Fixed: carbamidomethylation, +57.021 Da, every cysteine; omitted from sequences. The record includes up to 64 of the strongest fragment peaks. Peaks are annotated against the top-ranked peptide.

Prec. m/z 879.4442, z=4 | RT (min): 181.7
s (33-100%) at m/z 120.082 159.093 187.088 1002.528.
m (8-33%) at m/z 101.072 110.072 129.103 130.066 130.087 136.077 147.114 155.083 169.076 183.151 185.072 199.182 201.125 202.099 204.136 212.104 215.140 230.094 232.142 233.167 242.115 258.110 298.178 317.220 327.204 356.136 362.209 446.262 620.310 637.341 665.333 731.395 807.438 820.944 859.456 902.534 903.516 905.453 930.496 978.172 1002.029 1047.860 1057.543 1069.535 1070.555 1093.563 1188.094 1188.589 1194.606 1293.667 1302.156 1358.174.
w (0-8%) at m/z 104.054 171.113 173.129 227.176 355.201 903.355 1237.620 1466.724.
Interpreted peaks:
147.114  y(1)
204.136  y(2)
317.220  y(3)
446.262  y(4)
731.395  y(7)
859.456  y(9)
930.496  y(10)
1093.563  y(11)
1194.606  y(12)
1293.667  y(13)
820.944  y(16)++
1002.029  y(19)++
1188.094  y(22)++
1237.620  y(23)++
1302.156  y(24)++
1047.860  y(29)+++
230.094  b(1)
129.103  y(1)-H2O
130.087  y(1)-NH3
1057.543  y(20)-NH3++
356.136  b(3)-H2O
202.099  a(1)
242.115  int. SGP
298.178  int. PLS
355.201  int. SGPL
101.072  imm(Q)
110.072  imm(H)
136.077  imm(Y)
159.093  imm(W)
1002.528  y(19)++ iso1
1188.589  y(22)++ iso1
Ranking:
1. [Carbamyl]-WSGPLSLQEVDEQPQHPLHVTYAGAAVDELGK - 99%
Calculated mass: 3513.7165 Da; Precursor mass error: +8.9 ppm; Matched intensity: 51%; Backbone bonds with an ion: 17 of 31; Observed mass: 3513.748 Da; Order not shown by the fragments: S2-G3, P4-Q8, D11-Q13, P14-H16, P17-H19, G24-A25, A26-D28

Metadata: The origin of the sample is Homo sapiens. Sample conditions: method: Q Exactive, LC-MS/MS. Digestion was done with trypsin. Fragmentation method: HCD.